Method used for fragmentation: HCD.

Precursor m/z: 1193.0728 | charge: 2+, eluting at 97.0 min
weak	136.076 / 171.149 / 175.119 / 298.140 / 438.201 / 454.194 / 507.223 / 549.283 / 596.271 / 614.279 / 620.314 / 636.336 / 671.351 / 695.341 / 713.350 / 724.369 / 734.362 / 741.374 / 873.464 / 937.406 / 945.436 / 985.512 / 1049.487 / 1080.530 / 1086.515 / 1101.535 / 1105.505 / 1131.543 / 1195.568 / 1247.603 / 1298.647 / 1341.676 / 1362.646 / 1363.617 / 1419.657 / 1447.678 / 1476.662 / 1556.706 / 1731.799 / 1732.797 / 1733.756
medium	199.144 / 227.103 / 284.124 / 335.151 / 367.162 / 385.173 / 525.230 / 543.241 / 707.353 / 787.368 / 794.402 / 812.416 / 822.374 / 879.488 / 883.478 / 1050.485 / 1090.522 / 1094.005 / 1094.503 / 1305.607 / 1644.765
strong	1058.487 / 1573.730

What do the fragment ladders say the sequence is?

Precursor: m/z 1193.0728; charge: 2+; neutral mass: 2384.131 Da.

y series, read from the C-terminus, beginning at water plus a proton (19.018):
y1 175.119: +156.101 = R
y2 335.151: +160.032 = C(+57.02)
y4 549.283: +214.132 = possibly L/I + T
y5 620.314: +71.031 = A
y6 707.353: +87.039 = S
y7 822.374: +115.021 = D
y8 937.406: +115.032 = D
y9 1050.485: +113.079 = L/I
y(n) 1305.607: +255.122 = an unread stretch
y(n) 1362.646: +57.039 = G
y(n) 1419.657: +57.011 = G
y(n) 1476.662: +57.005 = G
y(n) 1573.730: +97.068 = P
y(n) 1644.765: +71.035 = A
y(n) 1731.799: +87.034 = S
Gap between the last y ion and the whole peptide (MH+): 653.34 = an unread stretch

b fragments, read from the N-terminus, starting with one proton (1.007):
b2 199.144: +198.137 = tentatively V + V
b(n) 741.374: +542.230 = an unread stretch
b(n) 812.416: +71.042 = A
b(n) 1080.530: +268.114 = possibly H + M

From b 199.144, y 1731.799 and the neutral mass: 455.20 = an unread stretch

Reading, N- to C-terminus: [gap 198.137][gap 455.20]SAPGGG[gap 255.122]LDDSA[gap 214.132]C(+57.02)R (unresolved stretches are given as masses). Each L may be isoleucine.

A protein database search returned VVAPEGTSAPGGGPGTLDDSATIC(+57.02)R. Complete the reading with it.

198.137 Da is VV, whose residues add up to 198.137.
455.20 Da is APEGT, whose residues add up to 455.202.
255.122 Da is PGT, whose residues add up to 255.122.
214.132 Da is TI, whose residues add up to 214.132.
Peptide mass: 2384.128 Da (calculated).

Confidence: almost certain, 99%
What each peak is: 1573.730 (y16+), 1058.487 (y22++), 707.353 (y6+), 787.368 (y16++), 1094.503 (y23++ isotope), 385.173 (internal PEGT), 822.374 (y7+), 1305.607 (y12+), 227.103 (internal PE), 1050.485 (y9+), 543.241 (internal PEGTSA), 794.402 (b9-H2O+), 812.416 (b9+), 335.151 (y2+), 199.144 (b2+), 284.124 (internal PEG), 1644.765 (y17+), 1094.005 (y23++), 1419.657 (y14+), 549.283 (y4+), 1732.797 (y18+ isotope), 1476.662 (y15+), 1049.487 (y22-H2O++), 1362.646 (y13+), 937.406 (y8+), 1731.799 (y18+), 175.119 (y1+), 171.149 (a2+), 741.374 (b8+), 1556.706 (y16-NH3+), 298.140 (internal APE), 945.436 (y20++), 636.336 (b7-H2O+), 620.314 (y5+), 1080.530 (b13+)